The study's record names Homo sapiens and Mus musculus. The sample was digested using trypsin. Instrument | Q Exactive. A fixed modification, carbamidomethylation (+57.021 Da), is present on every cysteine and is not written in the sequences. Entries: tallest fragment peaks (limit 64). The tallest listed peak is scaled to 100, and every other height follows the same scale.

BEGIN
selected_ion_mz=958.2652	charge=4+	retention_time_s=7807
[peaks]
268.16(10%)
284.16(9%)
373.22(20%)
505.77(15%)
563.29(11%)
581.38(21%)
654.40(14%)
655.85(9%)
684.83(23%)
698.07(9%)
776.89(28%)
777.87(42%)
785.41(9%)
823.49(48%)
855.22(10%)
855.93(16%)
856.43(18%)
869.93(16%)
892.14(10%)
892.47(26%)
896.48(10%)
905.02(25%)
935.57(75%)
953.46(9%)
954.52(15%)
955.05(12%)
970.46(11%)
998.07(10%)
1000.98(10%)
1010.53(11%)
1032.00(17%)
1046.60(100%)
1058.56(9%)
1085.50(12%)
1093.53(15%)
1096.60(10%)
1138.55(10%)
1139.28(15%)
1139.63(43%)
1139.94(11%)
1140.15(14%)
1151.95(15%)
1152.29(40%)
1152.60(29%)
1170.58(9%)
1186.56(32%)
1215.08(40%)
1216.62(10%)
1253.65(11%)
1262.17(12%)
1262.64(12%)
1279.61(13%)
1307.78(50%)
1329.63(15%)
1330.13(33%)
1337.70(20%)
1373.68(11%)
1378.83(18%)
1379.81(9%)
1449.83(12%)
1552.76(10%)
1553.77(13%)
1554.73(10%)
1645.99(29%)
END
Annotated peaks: 268.16 (int PVA), 284.16 (int PSV), 373.22 (int PFK), 581.38 (y5+), 654.40 (y12++), 698.07 (y20+++), 776.89 (b14++), 823.49 (y16++), 869.93 (b15++), 905.02 (y17++), 935.57 (y9+), 953.46 (b17-NH3++), 998.07 (y19++), 1046.60 (y20++), 1139.63 (y21++), 1253.65 (y34+++), 1307.78 (y12+), 1378.83 (y13+), 1449.83 (y14+), 1552.76 (b14+), 1553.77 (b14+ 13C), 1645.99 (y16+)
Hits:
#1 ALPPRTEKMAVDQDWPSVYPVAAPFKPSAVPLPVR: fairly confident, 90%
Modifications: none | Formula: C178H277N45O47S | Monoisotopic mass: 3829.0389 Da | Error: -1.9 ppm | Backbone bonds with an ion: 11 of 34 | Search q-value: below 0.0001 | Species: Homo sapiens | Order not shown by the fragments: L2-D14, S17-V18, P20-V21, P24-K26, P27-V30, P31-R35